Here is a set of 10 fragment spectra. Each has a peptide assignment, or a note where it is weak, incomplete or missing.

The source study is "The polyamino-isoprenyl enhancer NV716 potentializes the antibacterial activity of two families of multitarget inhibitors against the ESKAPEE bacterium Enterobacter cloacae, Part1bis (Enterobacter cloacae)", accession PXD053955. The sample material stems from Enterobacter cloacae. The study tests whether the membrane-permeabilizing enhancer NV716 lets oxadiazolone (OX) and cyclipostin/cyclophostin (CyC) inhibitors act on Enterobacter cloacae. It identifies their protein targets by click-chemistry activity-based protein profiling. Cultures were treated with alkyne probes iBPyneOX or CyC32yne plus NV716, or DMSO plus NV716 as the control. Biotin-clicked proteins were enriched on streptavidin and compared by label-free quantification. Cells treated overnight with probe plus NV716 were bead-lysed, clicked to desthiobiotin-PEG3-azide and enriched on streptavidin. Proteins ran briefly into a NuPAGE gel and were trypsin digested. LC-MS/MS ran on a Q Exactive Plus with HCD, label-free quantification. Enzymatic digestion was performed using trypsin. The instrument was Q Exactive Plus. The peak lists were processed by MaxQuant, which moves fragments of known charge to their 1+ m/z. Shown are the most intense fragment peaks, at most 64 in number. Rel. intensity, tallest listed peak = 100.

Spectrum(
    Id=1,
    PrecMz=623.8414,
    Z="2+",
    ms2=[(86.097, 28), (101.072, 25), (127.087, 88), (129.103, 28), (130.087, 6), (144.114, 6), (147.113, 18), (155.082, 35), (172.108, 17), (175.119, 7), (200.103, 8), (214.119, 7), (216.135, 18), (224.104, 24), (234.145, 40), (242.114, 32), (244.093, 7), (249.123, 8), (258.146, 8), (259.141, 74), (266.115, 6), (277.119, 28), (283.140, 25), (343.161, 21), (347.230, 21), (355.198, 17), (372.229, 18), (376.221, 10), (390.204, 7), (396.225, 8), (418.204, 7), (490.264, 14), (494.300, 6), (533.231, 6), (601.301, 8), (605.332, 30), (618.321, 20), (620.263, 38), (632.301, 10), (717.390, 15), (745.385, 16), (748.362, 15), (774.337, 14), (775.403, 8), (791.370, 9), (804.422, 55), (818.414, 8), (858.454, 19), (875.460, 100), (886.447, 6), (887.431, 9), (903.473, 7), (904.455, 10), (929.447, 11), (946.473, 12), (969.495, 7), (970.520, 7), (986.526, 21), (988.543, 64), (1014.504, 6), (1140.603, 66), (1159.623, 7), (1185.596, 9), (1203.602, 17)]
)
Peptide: SK[Carbamyl]IASVQNTQK, probability 0.90
Theoretical neutral mass: 1245.6677 Da; Intensity explained: 41%
Peak assignments: y8 = 875.460 | b2 = 259.141 | y9 = 988.543 | y7 = 804.422 | b2-17 = 242.114 | Imm-L/I = 86.097 | y1-18 = 129.103 | Imm-Q = 101.072 | y5 = 618.321 | y1 = 147.113 | b3 = 372.229 | b3-17 = 355.198 | y6 = 717.390 | y4 = 490.264 | y3 = 376.221 | y2-17 = 258.146 | y5-17 = 601.301 | y1-17 = 130.087

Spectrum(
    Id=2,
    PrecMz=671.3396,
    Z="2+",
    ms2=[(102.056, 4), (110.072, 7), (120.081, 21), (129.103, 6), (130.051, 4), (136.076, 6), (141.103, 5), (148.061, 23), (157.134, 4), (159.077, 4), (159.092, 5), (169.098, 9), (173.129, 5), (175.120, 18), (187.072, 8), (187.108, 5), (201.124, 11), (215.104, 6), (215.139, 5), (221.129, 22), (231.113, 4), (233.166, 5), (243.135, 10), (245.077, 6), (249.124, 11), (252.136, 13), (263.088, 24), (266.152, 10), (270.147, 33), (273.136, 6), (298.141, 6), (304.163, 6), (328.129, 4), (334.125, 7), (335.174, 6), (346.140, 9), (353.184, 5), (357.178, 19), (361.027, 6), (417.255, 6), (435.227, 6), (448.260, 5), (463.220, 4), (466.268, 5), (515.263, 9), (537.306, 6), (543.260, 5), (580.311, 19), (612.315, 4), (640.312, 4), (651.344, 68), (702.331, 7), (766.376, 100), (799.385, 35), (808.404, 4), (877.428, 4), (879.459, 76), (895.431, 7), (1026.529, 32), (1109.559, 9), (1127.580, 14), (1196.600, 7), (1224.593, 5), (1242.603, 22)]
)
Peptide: VS[Formyl]TFLDAYIER, probability 0.85
Theoretical neutral mass: 1340.6612 Da; Intensity explained: 59%
Peak assignments: y6 = 766.376 | y7 = 879.459 | y5 = 651.344 | y8 = 1026.529 | y10 = 1242.603 | int TF-28 = 221.129 | Imm-F = 120.081 | y4 = 580.311 | y1 = 175.120 | y9 = 1127.580 | int TF = 249.124 | int IE = 243.135 | y9-18 = 1109.559 | int DA = 187.072 | b2 = 215.104 | a4 = 435.227 | Imm-Y = 136.076 | b3-18 = 298.141 | y2 = 304.163 | int IE-28 = 215.139 | a2 = 187.108 | y10-18 = 1224.593 | int DA-28 = 159.077 | Imm-E = 102.056 | int TF-18 = 231.113 | b4 = 463.220

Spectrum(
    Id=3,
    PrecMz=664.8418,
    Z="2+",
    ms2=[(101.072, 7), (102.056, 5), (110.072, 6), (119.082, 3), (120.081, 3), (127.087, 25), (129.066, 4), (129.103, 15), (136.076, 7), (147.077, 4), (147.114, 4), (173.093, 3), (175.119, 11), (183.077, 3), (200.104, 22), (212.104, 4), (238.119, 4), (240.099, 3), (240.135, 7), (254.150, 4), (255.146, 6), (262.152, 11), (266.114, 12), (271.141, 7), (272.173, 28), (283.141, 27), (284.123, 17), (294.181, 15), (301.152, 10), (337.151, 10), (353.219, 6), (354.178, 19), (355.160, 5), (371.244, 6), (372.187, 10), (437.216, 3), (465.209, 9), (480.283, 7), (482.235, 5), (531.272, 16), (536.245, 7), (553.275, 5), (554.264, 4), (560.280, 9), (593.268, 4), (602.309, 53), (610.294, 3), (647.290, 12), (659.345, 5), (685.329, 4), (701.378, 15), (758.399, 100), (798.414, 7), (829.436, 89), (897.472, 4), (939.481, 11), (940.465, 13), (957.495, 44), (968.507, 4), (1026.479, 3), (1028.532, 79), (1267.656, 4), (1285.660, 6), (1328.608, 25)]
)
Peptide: EK[Carbamyl]AQAGVAC[Carbamidomethyl]VPR, probability 0.80; or [Carbamyl]-EKAQAGVAC[Carbamidomethyl]VPR, probability 0.10
Peak assignments, assuming the first: y7 = 758.399 | y8 = 829.436 | y10 = 1028.532 | y5 = 602.309 | y9 = 957.495 | y2 = 272.173 | b2-18 = 283.141 | int AQ = 200.104 | b3-18 = 354.178 | b2-17 = 284.123 | y4 = 531.272 | y6 = 701.378 | y9-17 = 940.465 | y1 = 175.119 | b2 = 301.152 | b3 = 372.187 | int AQA = 271.141 | b8 = 798.414 | Imm-Q = 101.072 | y2-17 = 255.146 | y3 = 371.244 | b4-18 = 482.235 | b3-17 = 355.160 | b5-18 = 553.275 | a1 = 102.056 | int AG = 129.066 | b6-18 = 610.294

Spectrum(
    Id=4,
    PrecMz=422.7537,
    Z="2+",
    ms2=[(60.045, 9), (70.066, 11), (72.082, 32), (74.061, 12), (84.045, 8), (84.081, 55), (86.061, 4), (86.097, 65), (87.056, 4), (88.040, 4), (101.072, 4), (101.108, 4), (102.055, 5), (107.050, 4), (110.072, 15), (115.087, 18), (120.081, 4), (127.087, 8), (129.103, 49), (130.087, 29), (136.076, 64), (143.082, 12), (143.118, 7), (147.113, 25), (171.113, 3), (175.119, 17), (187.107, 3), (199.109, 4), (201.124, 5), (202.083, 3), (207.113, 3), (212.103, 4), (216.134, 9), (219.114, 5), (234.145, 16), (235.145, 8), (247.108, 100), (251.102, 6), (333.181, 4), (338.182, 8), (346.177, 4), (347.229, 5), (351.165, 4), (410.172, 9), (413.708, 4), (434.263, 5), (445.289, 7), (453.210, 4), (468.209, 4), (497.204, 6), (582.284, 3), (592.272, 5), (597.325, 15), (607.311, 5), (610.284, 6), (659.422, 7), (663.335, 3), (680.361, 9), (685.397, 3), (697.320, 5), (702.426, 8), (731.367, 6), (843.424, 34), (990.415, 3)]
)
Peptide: no reliable match

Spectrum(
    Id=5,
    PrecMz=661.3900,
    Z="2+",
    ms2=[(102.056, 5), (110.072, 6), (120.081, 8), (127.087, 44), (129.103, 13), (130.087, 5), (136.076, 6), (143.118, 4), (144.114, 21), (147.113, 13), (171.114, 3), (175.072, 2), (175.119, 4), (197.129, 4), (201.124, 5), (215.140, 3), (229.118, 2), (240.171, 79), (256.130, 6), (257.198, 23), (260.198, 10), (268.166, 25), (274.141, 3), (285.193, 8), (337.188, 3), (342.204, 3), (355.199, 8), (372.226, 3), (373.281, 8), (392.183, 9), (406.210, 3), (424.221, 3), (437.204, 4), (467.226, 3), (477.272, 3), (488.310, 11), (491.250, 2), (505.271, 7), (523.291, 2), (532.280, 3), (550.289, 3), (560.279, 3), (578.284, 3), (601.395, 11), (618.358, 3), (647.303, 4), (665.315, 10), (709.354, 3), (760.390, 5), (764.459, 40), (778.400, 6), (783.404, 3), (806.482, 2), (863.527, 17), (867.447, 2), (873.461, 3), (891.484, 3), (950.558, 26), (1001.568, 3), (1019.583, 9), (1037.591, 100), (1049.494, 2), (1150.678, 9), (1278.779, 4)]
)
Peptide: K[Carbamyl]LSSVYLDILK, probability 0.90
Theoretical neutral mass: 1320.7653 Da; Intensity explained: 63%
Peak assignments: y9 = 1037.591 | y6 = 764.459 | y8 = 950.558 | b2-17 = 268.166 | a2 = 257.198 | a1 = 144.114 | y7 = 863.527 | y1 = 147.113 | y1-18 = 129.103 | y4 = 488.310 | y5 = 601.395 | y2 = 260.198 | int YLD = 392.183 | y9-18 = 1019.583 | y10 = 1150.678 | b3-17 = 355.199 | y3 = 373.281 | b2 = 285.193 | int YLDI = 505.271 | int SSV-18 = 256.130 | Imm-Y = 136.076 | int LS = 201.124 | y1-17 = 130.087 | int SSVY = 437.204 | b3 = 372.226 | int LDI = 342.204 | int SSV = 274.141 | int VYLD = 491.250 | int LD = 229.118 | int SS = 175.072

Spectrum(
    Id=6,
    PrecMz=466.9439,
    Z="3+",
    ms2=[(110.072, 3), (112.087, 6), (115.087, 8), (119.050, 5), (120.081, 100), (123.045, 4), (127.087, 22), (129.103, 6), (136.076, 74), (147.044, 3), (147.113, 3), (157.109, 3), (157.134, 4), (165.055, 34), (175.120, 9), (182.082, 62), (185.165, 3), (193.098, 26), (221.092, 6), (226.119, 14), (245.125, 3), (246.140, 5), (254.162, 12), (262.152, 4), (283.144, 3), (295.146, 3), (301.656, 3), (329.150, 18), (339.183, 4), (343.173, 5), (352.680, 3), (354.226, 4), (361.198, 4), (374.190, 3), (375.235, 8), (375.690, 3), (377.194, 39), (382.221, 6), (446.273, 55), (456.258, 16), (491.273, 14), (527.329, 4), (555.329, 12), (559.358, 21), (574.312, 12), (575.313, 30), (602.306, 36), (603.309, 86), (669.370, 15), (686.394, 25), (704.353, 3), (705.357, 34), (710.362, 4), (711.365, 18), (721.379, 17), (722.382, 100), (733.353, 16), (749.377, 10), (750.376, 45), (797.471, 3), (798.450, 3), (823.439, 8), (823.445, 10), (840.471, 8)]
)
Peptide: RGEIVNK[Carbamyl]IAISR, probability 0.40
Peak assignments: y4 = 446.273 | y5 = 559.358 | b4 = 456.258 | b6 = 669.370 | b5 = 555.329 | y1 = 175.120 | b7 = 840.471 | b7-17 = 823.439 | y3 = 375.235 | Imm-R-17 = 112.087 | b3 = 343.173 | y2 = 262.152 | a5 = 527.329 | y2-17 = 245.125 | y1-18 = 157.109

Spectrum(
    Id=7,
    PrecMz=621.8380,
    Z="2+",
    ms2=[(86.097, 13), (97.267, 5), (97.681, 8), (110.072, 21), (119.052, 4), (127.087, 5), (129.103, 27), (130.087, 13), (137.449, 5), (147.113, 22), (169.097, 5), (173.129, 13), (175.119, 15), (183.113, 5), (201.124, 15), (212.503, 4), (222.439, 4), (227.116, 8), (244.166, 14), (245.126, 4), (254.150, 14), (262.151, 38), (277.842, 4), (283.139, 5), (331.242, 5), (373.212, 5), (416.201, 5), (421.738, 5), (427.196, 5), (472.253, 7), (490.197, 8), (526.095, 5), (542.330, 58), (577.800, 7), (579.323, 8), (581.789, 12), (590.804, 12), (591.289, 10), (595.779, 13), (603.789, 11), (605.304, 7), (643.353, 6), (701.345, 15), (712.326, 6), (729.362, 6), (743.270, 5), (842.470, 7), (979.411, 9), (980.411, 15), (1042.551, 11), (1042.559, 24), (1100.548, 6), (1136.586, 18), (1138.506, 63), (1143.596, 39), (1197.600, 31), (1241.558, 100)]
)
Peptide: VTAEKD[Carbamidomethyl]PANLK, probability 0.45; or VTAEK[Carbamidomethyl]DPANLK, probability 0.30
Peak assignments, assuming the first: y5 = 542.330 | y10 = 1143.596 | y1-18 = 129.103 | y1 = 147.113 | b2 = 201.124 | b6 = 701.345 | b3-18 = 254.150 | a3 = 244.166 | a2 = 173.129 | Imm-L/I = 86.097 | y1-17 = 130.087 | y9 = 1042.551 | y7 = 842.470 | y7^2 = 421.738 | b2-18 = 183.113 | int PAN = 283.139

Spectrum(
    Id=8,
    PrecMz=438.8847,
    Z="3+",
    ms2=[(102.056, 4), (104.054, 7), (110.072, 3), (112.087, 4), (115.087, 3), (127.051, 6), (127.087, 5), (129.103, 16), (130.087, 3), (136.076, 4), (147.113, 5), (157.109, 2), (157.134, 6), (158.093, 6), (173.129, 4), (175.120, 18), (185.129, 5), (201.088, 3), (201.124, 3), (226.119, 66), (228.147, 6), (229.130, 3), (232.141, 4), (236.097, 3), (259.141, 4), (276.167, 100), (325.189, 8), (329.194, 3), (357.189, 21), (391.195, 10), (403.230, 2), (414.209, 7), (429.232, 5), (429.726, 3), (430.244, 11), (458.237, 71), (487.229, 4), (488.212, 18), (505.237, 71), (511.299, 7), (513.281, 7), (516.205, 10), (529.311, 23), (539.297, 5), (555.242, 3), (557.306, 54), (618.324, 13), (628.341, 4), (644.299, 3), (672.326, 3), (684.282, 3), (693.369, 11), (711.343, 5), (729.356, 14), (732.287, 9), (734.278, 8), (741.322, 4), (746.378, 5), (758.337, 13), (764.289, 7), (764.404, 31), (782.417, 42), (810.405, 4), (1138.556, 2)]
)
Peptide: none found

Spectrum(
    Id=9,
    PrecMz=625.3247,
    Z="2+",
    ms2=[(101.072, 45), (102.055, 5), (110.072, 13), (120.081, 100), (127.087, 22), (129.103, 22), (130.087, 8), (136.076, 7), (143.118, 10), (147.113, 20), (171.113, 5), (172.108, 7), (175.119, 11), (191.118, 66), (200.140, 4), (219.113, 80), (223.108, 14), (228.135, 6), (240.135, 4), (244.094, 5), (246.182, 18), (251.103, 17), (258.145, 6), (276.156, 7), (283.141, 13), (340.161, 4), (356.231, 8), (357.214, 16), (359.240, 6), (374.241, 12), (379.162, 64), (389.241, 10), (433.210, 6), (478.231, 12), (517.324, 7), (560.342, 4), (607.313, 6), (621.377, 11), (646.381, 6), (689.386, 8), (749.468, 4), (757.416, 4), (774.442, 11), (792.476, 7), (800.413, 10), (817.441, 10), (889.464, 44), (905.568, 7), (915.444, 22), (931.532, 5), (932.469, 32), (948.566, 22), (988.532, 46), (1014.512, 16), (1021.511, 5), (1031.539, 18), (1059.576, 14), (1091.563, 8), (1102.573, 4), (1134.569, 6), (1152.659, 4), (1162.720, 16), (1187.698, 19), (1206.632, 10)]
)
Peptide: FAVDQEK[Carbamyl]LEK, probability 0.90
Theoretical neutral mass: 1248.6350 Da; Intensity explained: 50%; Organism: Enterobacter cloacae
Peak assignments: Imm-F = 120.081 | b2 = 219.113 | a2 = 191.118 | Imm-Q = 101.072 | y7 = 932.469 | y7-17 = 915.444 | y1-18 = 129.103 | y1 = 147.113 | y8 = 1031.539 | y8-17 = 1014.512 | y3 = 389.241 | y6 = 817.441 | y6-17 = 800.413 | int AV-28 = 143.118 | y5 = 689.386 | y1-17 = 130.087 | y2 = 276.156 | b4 = 433.210 | y2-18 = 258.145 | int DQ = 244.094 | int AV = 171.113 | Imm-E = 102.055 | y4 = 560.342 | y9 = 1102.573

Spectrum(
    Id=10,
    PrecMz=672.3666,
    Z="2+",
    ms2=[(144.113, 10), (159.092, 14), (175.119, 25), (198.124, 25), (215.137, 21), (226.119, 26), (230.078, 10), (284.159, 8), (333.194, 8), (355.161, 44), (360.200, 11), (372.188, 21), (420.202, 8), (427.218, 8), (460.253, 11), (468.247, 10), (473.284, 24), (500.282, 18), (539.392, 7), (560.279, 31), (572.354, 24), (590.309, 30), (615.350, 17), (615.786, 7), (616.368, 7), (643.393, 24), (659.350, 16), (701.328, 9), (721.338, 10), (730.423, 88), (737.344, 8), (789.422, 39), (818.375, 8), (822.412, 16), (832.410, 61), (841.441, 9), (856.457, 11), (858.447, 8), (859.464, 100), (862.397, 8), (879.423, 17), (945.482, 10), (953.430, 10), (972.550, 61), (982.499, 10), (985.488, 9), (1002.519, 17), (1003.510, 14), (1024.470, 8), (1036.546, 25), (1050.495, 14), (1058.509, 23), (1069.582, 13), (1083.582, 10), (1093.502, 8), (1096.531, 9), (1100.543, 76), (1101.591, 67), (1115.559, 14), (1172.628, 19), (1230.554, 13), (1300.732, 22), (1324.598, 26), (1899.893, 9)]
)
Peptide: K[Carbamyl]AELESAVLNAR, probability 0.75; or [Carbamyl]-KAELESAVLNAR, probability 0.15
Organism: Enterobacter cloacae
Peak assignments, assuming the first: y8 = 859.464 | y7 = 730.423 | y10 = 1101.591 | y9 = 972.550 | b3-17 = 355.161 | b2-17 = 226.119 | y1 = 175.119 | y5 = 572.354 | y4 = 473.284 | y6 = 643.393 | b3 = 372.188 | y11 = 1172.628 | y3 = 360.200 | b4-17 = 468.247 | y10-18 = 1083.582 | a1 = 144.113